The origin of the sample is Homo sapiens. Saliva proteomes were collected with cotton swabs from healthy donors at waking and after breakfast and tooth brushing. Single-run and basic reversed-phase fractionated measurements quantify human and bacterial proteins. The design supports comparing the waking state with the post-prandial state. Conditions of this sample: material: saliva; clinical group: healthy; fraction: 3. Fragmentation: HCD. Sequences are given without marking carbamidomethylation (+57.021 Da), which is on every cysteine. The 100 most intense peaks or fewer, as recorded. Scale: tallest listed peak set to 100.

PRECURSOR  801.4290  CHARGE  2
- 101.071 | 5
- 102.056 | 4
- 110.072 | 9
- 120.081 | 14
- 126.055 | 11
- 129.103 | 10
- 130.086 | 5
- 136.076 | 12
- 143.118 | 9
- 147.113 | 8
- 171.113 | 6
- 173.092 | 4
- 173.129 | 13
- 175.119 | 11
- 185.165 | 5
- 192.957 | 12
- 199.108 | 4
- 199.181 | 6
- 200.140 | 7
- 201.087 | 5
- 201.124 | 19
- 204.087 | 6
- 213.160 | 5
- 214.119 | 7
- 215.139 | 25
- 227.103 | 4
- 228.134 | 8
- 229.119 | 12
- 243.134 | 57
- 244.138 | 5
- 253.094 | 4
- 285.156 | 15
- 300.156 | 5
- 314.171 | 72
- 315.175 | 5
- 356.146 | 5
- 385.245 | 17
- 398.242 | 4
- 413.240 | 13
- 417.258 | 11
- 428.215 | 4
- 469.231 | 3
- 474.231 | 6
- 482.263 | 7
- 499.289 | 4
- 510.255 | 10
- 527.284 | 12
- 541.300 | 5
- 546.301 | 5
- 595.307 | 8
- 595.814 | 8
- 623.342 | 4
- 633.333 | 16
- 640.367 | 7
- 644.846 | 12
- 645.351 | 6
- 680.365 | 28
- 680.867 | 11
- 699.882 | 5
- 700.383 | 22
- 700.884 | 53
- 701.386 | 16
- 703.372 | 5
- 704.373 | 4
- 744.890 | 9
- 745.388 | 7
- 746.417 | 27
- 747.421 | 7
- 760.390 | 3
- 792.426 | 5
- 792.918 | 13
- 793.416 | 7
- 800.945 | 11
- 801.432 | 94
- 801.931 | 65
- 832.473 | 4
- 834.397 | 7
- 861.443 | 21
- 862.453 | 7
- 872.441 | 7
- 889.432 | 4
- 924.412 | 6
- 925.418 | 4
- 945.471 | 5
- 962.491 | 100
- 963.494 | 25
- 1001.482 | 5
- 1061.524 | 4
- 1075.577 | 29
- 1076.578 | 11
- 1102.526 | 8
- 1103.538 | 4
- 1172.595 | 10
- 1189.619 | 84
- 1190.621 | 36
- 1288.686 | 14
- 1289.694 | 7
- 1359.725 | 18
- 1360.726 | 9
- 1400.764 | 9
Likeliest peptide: LEAVNITDLSENRK
Match probability: 0.99
Mods: none
Monoisotopic mass: 1600.8420 Da
Mass error: +0.9 ppm
Bonds covered: 12 of 13
Organism: Homo sapiens
Measured neutral mass: 1600.843 Da
Residues whose order the peaks leave open: N12-R13
Explained peaks: y8 = 962.491 | parent++ = 801.432 | y10 = 1189.619 | b3 = 314.171 | parent++ isotope = 801.931 | b2 = 243.134 | y10 isotope = 1190.621 | y9 = 1075.577 | y12++ = 680.365 | y6 = 746.417 | y8 isotope = 963.494 | a2 = 215.139 | y7 = 861.443 | internal-LS = 201.124 | y12 = 1359.725 | a4 = 385.245 | y5 = 633.333 | internal-AVN = 285.156 | y11 = 1288.686 | parent-NH3++ = 792.918 | internal-LS-CO = 173.129 | b4 = 413.240 | internal-DL = 229.119 | b5 = 527.284 | y11++ = 644.846 | y3 = 417.258 | y9 isotope = 1076.578 | y12++ isotope = 680.867 | y10-NH3 = 1172.595 | b5-NH3 = 510.255 | y1-H2O = 129.103 | y12 isotope = 1360.726 | y13++ = 744.890 | internal-AV-CO = 143.118 | y1 = 147.113 | internal-NI = 228.134 | y10++ = 595.307 | y10++ isotope = 595.814 | y7 isotope = 862.453 | y11 isotope = 1289.694 | y6 isotope = 747.421 | b6 = 640.367 | internal-VN = 214.119 | parent-NH3++ isotope = 793.416 | internal-NI-CO = 200.140 | y13++ isotope = 745.388 | internal-AV = 171.113 | y11++ isotope = 645.351 | y1-NH3 = 130.086 | y4 = 546.301 | internal-EA = 201.087 | b2 isotope = 244.138 | parent-H2O++ = 792.426 | internal-EAV = 300.156 | b3 isotope = 315.175 | y8-NH3 = 945.471 | a5 = 499.289 | internal-AVNI = 398.242 | internal-EA-CO = 173.092 | b6-NH3 = 623.342 | imm. E = 102.056